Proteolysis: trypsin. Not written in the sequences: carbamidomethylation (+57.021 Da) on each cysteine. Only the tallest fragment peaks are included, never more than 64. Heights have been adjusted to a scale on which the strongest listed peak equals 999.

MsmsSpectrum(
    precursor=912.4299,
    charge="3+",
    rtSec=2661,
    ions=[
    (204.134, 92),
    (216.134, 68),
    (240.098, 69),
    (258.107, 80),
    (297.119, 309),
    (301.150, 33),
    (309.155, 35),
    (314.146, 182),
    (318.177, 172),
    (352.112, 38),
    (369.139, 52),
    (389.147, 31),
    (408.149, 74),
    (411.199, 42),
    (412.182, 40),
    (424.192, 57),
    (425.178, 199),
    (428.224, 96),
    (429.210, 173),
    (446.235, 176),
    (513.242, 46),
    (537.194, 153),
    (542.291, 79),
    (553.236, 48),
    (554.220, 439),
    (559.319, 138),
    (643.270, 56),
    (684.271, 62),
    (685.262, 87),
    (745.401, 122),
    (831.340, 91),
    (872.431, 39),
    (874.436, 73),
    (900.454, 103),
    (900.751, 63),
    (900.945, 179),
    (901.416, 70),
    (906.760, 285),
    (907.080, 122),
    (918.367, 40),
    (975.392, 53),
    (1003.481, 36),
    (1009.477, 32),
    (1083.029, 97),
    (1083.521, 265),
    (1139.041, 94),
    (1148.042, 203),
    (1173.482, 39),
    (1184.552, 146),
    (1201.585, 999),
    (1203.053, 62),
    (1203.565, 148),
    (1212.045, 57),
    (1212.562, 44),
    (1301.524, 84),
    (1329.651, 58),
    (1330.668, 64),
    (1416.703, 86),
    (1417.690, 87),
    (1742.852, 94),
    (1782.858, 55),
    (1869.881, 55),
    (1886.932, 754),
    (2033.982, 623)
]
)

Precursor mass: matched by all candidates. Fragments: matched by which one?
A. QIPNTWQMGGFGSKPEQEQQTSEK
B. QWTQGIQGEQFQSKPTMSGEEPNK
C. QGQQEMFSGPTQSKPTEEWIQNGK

Answer: C
Tally of matched b and y ions: 1 for A, 1 for B and 15 for C.

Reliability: 99%
What each peak is: 1201.59 (y10), 1886.93 (y17), 2033.98 (y18), 554.22 (b5-NH3), 297.12 (b3-NH3), 906.76 (precursor-NH3+++), 425.18 (b4-NH3), 314.15 (b3), 446.24 (y4), 429.21 (y4-NH3), 318.18 (y3), 1203.57 (y21-NH3++ iso1), 1184.55 (y10-NH3), 559.32 (y5), 745.40 (y6), 900.45 (y16++), 1083.03 (y19++), 428.22 (y4-H2O), 1742.85 (y15), 1139.04 (y20-NH3++), 204.13 (y2), 831.34 (b7-H2O), 685.26 (b6-NH3), 1416.70 (y12), 258.11 (QE internal), 542.29 (y5-NH3), 874.44 (y7), 240.10 (QE-H2O internal), 216.13 (SK internal), 1203.05 (y21-NH3++), 684.27 (b6-H2O), 424.19 (b4-H2O), 643.27 (PTEEW internal), 1782.86 (y16-NH3), 1869.88 (y17-NH3), 975.39 (b9-H2O), 553.24 (b5-H2O), 918.37 (b8-H2O), 1173.48 (b11-H2O), 1003.48 (y8), 301.15 (y3-NH3), 389.15 (QEM internal)